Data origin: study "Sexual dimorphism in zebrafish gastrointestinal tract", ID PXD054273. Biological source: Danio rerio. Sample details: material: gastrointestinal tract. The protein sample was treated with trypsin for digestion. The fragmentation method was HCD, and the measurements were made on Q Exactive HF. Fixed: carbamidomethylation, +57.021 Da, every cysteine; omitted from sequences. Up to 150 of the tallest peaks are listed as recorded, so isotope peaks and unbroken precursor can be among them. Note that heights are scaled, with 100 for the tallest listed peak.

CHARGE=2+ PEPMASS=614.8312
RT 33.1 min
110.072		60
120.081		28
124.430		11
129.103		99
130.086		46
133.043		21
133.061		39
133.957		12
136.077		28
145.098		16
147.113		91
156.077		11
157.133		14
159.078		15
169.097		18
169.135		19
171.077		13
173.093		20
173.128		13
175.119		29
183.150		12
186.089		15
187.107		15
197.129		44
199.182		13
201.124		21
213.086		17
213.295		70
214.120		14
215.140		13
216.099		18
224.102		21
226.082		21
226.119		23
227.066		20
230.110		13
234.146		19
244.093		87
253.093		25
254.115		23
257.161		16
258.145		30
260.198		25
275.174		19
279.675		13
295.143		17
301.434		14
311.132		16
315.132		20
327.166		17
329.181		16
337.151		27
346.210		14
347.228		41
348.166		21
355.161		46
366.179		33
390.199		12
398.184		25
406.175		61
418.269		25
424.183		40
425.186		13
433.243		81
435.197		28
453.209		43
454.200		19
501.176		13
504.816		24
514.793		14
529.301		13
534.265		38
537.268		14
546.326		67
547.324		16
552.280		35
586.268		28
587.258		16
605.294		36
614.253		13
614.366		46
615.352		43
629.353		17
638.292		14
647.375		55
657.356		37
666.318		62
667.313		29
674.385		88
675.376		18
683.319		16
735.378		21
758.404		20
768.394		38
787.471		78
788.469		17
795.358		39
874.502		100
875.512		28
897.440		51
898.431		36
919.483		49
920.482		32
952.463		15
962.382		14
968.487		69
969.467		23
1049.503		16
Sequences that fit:
1) (pyro)-QAATSLQQASLK (confidence 0.99)
Modifications: cyclisation to pyroglutamate on the N-terminus
Error: +1.6 ppm
Intensity explained: 33%
Protein: Stress-70 protein, mitochondrial (hspa9, Q5XJ12)
Location: 638-649
Neutral mass: 1227.648 Da
Order not fixed by the main ion series: Q1-A3
Marked peaks: 147.113 y1, 260.198 y2, 347.228 y3, 418.269 y4, 546.326 y5, 674.385 y6, 787.471 y7, 874.502 y8, 254.115 b3, 355.161 b4, 969.467 b10, 129.103 y1-18, 130.086 y1-17, 529.301 y5-17, 657.356 y6-17, 329.181 y6-17^2, 514.793 y10-18^2, 337.151 b4-18, 424.183 b5-18, 537.268 b6-18, 666.318 b7-17, 226.119 a3, 327.166 a4, 425.186 b5-18 13C, 788.469 y7 13C, 875.512 y8 13C
Apparently also in the isolation window: HDLSVNEEGSQTISAQK/3 at m/z 614.97, with 253.093 b2, 275.174 y2, 346.210 y3, 366.179 b3, 433.243 y4, 453.209 b4, 552.280 b5, 647.375 y6, 919.483 y9